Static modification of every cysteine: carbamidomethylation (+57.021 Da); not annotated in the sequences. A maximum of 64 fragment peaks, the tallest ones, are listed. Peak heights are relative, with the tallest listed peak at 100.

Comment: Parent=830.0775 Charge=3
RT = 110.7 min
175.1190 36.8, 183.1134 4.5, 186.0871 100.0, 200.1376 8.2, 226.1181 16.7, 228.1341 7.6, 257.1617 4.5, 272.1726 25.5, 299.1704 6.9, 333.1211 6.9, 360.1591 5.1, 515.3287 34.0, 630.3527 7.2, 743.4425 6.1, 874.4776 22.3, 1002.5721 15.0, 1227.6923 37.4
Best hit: ANINSMLDSAEDPQKMLDQLVR, 90%
Precursor error: +0.4 ppm
Share of listed intensity explained: 91%
Bond coverage: 9 of 21
Observed mass: 2487.211 Da
Order not shown by the fragments: A1-N2, N4-D12, P13-Q14, Q19-V21
Fragment matches: {"175.12": "y1", "186.09": "b2", "200.14": "int(NI-CO)", "226.12": "int(PQ)", "228.13": "int(NI)", "257.16": "y2-NH3", "299.17": "b3", "333.12": "int(NSM)", "360.16": "int(MLD)", "515.33": "y4", "630.35": "y5", "743.44": "y6", "874.48": "y7", "1002.57": "y8", "1227.69": "y10"}

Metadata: Species of origin: Microbacterium sp. LEw-1055. Experimental condition: strain: Viu22. Proteolysis was carried out with trypsin. Mass spectrometer: Q Exactive HF.